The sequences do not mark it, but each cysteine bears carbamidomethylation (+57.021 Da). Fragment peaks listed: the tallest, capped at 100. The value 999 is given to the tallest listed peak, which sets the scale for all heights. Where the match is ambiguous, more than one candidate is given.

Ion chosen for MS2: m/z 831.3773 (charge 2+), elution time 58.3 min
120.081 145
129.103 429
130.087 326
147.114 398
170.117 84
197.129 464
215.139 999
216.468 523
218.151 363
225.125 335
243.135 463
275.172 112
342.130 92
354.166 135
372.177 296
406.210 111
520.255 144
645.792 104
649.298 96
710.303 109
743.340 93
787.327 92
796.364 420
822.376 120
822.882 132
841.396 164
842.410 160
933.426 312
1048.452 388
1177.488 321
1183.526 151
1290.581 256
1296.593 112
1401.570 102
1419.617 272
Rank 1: EIELEDHFENMGAK [99%]
Calculated monoisotopic mass: 1660.7403 Da
Precursor error: -0.1 ppm
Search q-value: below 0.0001
Protein's organism: Streptococcus mutans
Observed mass: 1660.740 Da
Order not shown by the fragments: E1-I2
Fragment ions: immonium F at 120.081, y1-H2O at 129.103, y1-NH3 at 130.087, y1 at 147.114, a2 at 215.139, y2 at 218.151, b2-H2O at 225.125, b2 at 243.135, y3 at 275.172, b3-H2O at 354.166, b3 at 372.177, y4 at 406.210, y5 at 520.255, y11^2 at 645.792, y6 at 649.298, y12^2 at 710.303, y7 at 796.364, precursor-H2O^2 at 822.376, precursor-H2O^2 13C at 822.882, y8 at 933.426, y9 at 1048.452, y10 at 1177.488, y11 at 1290.581, y12 at 1419.617

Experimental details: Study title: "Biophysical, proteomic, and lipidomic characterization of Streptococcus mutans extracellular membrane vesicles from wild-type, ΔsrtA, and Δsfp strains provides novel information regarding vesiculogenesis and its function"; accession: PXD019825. Origin (species): Streptococcus mutans serotype C. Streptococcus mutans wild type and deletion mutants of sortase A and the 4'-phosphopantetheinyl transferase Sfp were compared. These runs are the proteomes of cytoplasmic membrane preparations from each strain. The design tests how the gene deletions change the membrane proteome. The protease used was trypsin. Instrument: Q Exactive HF.